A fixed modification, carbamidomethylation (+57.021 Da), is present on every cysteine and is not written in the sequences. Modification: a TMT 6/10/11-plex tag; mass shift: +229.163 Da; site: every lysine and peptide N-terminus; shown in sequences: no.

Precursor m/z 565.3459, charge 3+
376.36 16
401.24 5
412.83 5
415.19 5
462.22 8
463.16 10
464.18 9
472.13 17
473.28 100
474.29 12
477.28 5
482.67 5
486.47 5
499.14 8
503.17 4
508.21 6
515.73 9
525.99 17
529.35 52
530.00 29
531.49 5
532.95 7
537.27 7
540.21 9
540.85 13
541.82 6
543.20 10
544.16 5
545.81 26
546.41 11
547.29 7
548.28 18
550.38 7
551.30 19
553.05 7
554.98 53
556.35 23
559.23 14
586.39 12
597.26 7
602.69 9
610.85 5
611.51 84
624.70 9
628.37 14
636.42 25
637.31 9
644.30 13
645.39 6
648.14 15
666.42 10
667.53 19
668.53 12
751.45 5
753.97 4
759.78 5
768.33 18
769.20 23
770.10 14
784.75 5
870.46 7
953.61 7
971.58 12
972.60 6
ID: EGIDILTHLPK, secure
PTMs: only the fixed ones
Chemical formula: C72[13C]8H134N16[15N]2O21
Error: -1.3 ppm
Matched intensity: 47%
Cleavages seen: 7 of 10
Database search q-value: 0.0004
Neutral mass: 1693.016 Da
Order not fixed by the main ion series: E1-I3
Annotated peaks:
- y2, 473.28
- b9²⁺, 611.51
- b8²⁺, 554.98
- b3, 529.35
- b8-H2O²⁺, 545.81
- y7²⁺, 525.99
- y1, 376.36
- b4, 644.30
- b7, 971.58
- y3, 586.39
- y2 iso1, 474.29
- b6, 870.46
- b7 iso1, 972.60
- b4 iso1, 645.39
- b7²⁺, 486.47
- y5²⁺, 412.83
- b7-H2O²⁺, 477.28

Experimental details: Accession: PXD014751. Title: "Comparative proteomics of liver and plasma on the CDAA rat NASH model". Organism(s): Rattus norvegicus. Proteins were proteolysed with trypsin. Acquisition details: instrument Orbitrap Fusion Lumos, fragmentation CID. The fragment scans are low resolution (about ±0.5 m/z).